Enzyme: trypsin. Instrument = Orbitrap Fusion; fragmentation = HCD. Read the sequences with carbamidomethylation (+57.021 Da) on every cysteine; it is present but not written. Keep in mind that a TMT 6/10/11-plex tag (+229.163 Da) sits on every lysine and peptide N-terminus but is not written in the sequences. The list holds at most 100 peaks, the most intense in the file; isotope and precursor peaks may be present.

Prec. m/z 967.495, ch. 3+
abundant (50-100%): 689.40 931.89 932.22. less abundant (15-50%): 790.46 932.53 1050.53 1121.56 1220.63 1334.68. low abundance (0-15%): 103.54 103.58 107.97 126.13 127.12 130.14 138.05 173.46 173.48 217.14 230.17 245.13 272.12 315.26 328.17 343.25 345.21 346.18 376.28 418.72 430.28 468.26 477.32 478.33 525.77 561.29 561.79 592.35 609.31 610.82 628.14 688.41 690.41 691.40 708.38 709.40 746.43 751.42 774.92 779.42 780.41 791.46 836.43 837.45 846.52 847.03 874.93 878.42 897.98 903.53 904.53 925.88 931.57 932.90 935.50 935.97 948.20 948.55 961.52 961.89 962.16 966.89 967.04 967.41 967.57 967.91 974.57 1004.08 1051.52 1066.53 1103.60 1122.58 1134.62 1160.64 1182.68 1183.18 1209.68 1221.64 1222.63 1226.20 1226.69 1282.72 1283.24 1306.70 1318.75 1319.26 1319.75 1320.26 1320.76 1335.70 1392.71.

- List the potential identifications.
  YTDVAGVDAVNPFTSCALTPDTK 0.99

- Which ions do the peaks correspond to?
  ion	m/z
tag reporter	126.13
tag reporter	127.12
tag reporter	130.14
internal-PF-CO	217.14
tag ion	230.17
internal-PF	245.13
internal-GVD	272.12
internal-PFT-H2O	328.17
y4 2+	345.21
internal-PFT	346.18
y1	376.28
y2	477.32
y2 M+1	478.33
y3	592.35
b3	609.31
y4	689.40
y4 M+1	690.41
b4	708.38
a5	751.42
y12-H2O 2+	774.92
b5	779.42
y5	790.46
y5 M+1	791.46
b6	836.43
y6	903.53
y6 M+1	904.53
b7	935.50
y7	974.57
b8	1050.53
b9	1121.56
y8	1134.62
b10	1220.63
b10 M+1	1221.64
b10 M+2	1222.63
b11	1334.68
b11 M+1	1335.70